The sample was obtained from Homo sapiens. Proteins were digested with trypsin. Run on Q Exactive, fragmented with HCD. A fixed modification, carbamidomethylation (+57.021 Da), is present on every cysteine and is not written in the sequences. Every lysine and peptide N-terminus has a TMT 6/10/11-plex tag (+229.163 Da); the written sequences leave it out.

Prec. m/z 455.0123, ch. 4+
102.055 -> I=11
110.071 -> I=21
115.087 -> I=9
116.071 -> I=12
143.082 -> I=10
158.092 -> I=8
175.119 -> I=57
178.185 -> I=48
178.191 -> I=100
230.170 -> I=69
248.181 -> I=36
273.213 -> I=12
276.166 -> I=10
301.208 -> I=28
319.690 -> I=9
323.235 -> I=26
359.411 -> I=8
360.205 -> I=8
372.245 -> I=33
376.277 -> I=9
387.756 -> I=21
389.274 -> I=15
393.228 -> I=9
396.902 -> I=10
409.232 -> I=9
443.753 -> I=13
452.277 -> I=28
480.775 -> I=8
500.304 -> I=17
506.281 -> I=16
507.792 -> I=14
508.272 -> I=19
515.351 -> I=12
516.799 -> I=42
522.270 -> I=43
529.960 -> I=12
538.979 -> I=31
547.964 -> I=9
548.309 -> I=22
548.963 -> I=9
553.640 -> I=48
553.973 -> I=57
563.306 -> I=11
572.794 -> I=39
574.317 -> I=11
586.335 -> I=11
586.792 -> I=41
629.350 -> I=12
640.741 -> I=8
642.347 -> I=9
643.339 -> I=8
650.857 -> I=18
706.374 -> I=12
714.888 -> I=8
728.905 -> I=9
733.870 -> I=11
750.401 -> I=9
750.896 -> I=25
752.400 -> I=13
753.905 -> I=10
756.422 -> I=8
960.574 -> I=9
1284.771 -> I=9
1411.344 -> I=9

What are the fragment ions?
y1	175.12
y3^2+	323.24
y4^2+	387.76
y5^2+	452.28
y6^2+	516.80
y7^3+	396.90
y10^3+	506.28
b1	301.21
b2	372.25
b3	500.30
b4	629.35
b5^2+	393.23
b7^2+	522.27
b8^2+	586.79
b9^2+	643.34
b10^3+	548.31
y1-NH3	158.09
y2-NH3	515.35
y6-H2O^2+	507.79
y7-NH3^2+	586.34
y8-NH3^2+	650.86
y9-NH3^2+	714.89
y10-NH3^2+	750.40
a1	273.21
Imm-E	102.06
intact tag	230.17

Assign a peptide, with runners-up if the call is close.
1) AAQEREEELKR	0.99

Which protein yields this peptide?
PALM2-AKAP2 fusion protein (PALM2AKAP2, Q9Y2D5), residues 959 to 969.